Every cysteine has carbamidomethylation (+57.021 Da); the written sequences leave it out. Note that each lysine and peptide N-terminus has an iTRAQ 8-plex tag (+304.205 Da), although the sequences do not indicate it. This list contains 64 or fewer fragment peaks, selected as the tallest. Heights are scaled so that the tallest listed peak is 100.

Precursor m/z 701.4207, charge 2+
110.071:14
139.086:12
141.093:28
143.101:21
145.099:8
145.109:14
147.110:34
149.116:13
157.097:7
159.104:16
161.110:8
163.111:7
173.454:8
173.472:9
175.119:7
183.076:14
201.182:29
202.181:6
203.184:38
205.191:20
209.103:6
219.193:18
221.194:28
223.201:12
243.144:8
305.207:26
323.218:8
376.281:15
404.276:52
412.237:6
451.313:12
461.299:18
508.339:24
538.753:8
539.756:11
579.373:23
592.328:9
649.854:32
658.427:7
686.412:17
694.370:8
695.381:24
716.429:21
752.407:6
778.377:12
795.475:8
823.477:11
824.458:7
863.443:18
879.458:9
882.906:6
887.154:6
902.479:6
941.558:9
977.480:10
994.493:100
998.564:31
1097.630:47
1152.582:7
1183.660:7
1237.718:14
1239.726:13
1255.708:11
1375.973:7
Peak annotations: [(110.071, "imm(H)"), (376.281, "a1"), (404.276, "b1"), (412.237, "b5++"), (451.313, "y1"), (461.299, "b2"), (508.339, "y2"), (579.373, "y3"), (686.412, "b4"), (716.429, "y4"), (795.475, "a5"), (823.477, "b5"), (941.558, "y6"), (998.564, "y7")]
Possible identities:
* VGPQHAGK, 99%
PTMs: only the fixed ones; Monoisotopic mass: 1400.8350 Da; Share of listed intensity explained: 25%; Backbone bonds with an ion: 6 of 7; Measured neutral mass: 1400.827 Da; Peptide ends: one end was not made by the enzyme

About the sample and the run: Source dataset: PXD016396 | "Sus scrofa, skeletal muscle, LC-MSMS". The analysed material came from Sus scrofa domesticus. The protease used was trypsin. Instrument: Orbitrap Fusion, HCD.